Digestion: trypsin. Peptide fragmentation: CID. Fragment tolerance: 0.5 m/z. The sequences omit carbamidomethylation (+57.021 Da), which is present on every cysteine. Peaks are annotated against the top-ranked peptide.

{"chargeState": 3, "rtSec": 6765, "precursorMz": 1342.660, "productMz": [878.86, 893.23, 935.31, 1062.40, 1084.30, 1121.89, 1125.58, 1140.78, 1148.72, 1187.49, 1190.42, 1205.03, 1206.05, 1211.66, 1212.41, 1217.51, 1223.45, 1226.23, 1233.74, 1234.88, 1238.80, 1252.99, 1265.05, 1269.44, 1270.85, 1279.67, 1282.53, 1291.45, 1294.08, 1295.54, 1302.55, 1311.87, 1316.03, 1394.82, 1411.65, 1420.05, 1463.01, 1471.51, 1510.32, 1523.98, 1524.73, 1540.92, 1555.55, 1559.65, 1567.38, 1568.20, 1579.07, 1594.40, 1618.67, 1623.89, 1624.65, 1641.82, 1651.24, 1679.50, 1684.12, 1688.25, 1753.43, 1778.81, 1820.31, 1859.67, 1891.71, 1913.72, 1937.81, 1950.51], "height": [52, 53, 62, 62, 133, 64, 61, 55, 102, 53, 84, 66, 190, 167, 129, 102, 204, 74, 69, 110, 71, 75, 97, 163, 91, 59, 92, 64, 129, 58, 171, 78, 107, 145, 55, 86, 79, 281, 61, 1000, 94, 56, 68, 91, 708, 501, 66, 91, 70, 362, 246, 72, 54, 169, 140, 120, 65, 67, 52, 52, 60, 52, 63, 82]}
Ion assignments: 1523.98 is y27²⁺; 1567.38 is y28²⁺; 1623.89 is y29²⁺; 1084.30 is y19²⁺; 1688.25 is y30²⁺; 1190.42 is y21²⁺; 1233.74 is y22²⁺; 1753.43 is y31²⁺; 1140.78 is y20²⁺; 1187.49 is b10-H2O; 893.23 is b7
Proposed sequence: EEDFMQLSPQELISVISNDSLNVEKEEVVFEAVMK
Certainty: 90%
Runners-up: none
Mods: none; Monoisotopic mass: 4024.9537 Da; Intensity explained: 33%; Cleavages seen: 9 of 34; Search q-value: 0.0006; Order not fixed by the main ion series: E1-F4, P9-I13, S17-K35